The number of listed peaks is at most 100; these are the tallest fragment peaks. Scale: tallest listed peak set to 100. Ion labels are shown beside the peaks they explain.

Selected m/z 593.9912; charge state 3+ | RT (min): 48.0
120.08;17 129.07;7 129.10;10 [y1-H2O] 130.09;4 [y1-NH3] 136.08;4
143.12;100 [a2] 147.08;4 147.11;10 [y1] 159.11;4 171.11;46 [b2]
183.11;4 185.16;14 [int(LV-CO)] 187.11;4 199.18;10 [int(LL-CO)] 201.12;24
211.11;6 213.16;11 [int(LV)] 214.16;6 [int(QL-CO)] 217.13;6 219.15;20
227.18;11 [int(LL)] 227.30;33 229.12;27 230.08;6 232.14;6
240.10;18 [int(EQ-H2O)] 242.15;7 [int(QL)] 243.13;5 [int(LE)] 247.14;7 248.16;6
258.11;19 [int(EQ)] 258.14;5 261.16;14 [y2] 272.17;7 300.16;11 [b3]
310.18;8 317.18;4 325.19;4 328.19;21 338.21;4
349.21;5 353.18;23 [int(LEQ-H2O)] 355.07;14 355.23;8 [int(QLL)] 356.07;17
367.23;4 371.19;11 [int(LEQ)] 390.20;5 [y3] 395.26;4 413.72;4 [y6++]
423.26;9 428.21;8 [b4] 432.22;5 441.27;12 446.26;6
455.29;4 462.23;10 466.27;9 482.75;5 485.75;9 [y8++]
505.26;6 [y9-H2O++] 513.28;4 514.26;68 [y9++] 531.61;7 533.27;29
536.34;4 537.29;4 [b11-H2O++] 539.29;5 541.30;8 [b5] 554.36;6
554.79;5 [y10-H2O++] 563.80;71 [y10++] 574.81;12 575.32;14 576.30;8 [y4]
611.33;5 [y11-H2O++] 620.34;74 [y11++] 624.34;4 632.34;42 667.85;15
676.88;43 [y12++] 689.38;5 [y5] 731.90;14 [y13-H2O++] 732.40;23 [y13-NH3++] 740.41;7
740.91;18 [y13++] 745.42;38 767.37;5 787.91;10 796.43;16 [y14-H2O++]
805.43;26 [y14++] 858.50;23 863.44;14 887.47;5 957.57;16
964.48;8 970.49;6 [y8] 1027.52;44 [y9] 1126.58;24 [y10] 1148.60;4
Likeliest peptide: GLEQLLVGGSHLK(cm)ENK (confidence 75%)
Measured neutral mass: 1778.952 Da

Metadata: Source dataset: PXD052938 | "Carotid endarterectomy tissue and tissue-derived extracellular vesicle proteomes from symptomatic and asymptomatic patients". The sample derives from Homo sapiens. For digestion, trypsin was used. Fragmentation: HCD; instrument: Orbitrap Exploris 480.